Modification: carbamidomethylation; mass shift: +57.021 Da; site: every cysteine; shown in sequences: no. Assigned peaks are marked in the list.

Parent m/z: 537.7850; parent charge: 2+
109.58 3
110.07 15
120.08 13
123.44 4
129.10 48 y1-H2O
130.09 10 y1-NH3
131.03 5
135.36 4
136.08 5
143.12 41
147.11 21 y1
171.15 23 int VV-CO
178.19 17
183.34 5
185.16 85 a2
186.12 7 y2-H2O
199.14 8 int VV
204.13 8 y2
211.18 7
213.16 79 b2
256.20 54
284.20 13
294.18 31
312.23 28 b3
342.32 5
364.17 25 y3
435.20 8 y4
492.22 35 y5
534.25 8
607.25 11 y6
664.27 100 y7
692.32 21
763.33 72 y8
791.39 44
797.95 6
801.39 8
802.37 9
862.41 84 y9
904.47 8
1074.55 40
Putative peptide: LVVVGDGACGK
Est. probability: 99%
Not ruled out: -
Formula: C45H79N13O15S
Monoisotopic mass: 1073.5539 Da
Error: +1.4 ppm
Share of listed intensity explained: 64%
Bonds covered: 9 of 10
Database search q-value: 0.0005
Residues the ladder does not order: L1-V2

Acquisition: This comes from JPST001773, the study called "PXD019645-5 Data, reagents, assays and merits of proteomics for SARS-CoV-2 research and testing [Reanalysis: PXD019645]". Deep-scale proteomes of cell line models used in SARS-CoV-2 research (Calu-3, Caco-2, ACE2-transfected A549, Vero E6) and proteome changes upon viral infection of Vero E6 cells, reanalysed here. Digestion of the proteins employed trypsin. Source instrument: Orbitrap Fusion Lumos.